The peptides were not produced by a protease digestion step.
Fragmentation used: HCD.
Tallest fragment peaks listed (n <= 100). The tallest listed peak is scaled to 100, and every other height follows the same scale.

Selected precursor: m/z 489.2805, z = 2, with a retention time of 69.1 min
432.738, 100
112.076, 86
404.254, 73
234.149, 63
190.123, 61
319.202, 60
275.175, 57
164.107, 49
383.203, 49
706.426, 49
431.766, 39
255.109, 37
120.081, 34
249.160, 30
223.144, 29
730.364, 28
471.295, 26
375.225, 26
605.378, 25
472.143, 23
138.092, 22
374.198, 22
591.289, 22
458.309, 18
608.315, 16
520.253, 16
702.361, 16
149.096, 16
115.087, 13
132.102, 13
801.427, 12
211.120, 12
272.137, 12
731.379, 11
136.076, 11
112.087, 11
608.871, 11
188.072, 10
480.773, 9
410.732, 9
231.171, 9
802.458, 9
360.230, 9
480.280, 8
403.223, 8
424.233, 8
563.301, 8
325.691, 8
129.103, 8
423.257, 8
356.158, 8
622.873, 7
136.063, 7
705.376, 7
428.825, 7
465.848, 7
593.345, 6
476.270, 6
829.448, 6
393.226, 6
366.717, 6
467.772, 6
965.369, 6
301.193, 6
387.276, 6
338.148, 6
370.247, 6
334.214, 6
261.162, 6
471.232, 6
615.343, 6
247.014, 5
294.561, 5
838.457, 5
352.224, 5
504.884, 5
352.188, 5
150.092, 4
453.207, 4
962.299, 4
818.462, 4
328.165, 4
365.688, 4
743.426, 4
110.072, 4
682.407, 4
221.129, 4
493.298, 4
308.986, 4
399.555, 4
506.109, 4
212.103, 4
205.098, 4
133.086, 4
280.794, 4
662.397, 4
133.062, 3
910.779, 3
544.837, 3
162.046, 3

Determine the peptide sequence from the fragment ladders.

Precursor: m/z 489.2805; charge: 2+; neutral mass: 976.546 Da.

y-ion ladder, read starting at the C-terminus, from H2O plus a proton (19.018):
y1 132.102: +113.084 = L/I
y2 231.171: +99.069 = V
y3 387.276: +156.105 = R
y4 458.309: +71.033 = A
y5 605.378: +147.069 = F
y6 706.426: +101.048 = T
Gap from the last y ion to MH+: 271.13 = possibly D + R (order not shown)

Start at 1.007 (a proton) and follow the b series from the N-terminus:
b2 272.137: +271.130 = possibly D + R (order not shown)
b4 520.253: +248.116 = possibly F + T (order not shown)
b5 591.289: +71.036 = A
Between the last b ion and the whole peptide (MH+ - H2O): 368.25 = a gap that this step does not resolve

Together the steps give (271.130 Da)TFARVL, with each open stretch written as its mass. Mass does not tell L from I, so L stands for either.

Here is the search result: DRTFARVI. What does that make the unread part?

271.130 Da is DR, whose residues add up to 271.128.
The peptide's calculated mass is 976.545 Da.

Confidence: 0.99
Explained peaks: 112.087 -> immonium R-NH3, 120.081 -> immonium F, 132.102 -> y1, 231.171 -> y2, 255.109 -> b2-NH3, 272.137 -> b2, 356.158 -> b3-NH3, 365.688 -> b6-NH3++, 370.247 -> y3-NH3, 374.198 -> b6++, 387.276 -> y3, 423.257 -> y7-NH3++, 431.766 -> y7++, 458.309 -> y4, 480.280 -> precursor-H2O++, 480.773 -> precursor-NH3++, 520.253 -> b4, 591.289 -> b5, 605.378 -> y5, 706.426 -> y6, 730.364 -> b6-NH3